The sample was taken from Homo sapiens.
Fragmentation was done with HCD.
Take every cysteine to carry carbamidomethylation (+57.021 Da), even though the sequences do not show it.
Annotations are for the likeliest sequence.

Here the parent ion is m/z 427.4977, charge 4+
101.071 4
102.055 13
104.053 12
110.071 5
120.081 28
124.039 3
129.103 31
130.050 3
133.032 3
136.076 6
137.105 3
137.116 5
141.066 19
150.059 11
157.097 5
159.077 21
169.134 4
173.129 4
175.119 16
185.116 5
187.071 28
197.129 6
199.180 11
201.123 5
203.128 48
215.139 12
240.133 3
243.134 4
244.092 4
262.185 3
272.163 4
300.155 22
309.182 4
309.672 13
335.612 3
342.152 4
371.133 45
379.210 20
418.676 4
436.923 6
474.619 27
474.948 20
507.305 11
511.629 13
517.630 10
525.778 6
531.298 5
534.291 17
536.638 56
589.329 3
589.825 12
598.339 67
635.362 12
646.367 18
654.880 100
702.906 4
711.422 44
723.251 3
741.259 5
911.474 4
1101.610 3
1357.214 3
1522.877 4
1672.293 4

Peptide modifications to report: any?
No, none.

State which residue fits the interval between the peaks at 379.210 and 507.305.
A difference of 128.095 is observed; it matches lysine (K), residue mass 128.095.

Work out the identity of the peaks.
mz,ion
101.071,imm(Q)
102.055,imm(E)
120.081,imm(F)
129.103,a2
157.097,b2
159.077,internal-GE-28
175.119,y1
187.071,internal-GE
215.139,internal-EI-28
243.134,internal-EI
300.155,internal-GEI
309.672,y5-17^2
379.210,y3
436.923,y10^3
474.619,y11^3
507.305,y4
511.629,b13^3
517.630,y12^3
525.778,y8-17^2
534.291,y8^2
536.638,y13^3
589.329,y9-18^2
589.825,y9-17^2
598.339,y9^2
635.362,y5
646.367,y10-17^2
654.880,y10^2
702.906,y11-17^2
711.422,y11^2
911.474,y7

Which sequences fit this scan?
#1 VGEIIKRFEQKGFR, 99%

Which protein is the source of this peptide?
Nucleoside diphosphate kinase A (NME1, P15531), residues 21 to 34 (shared; other genes: 1).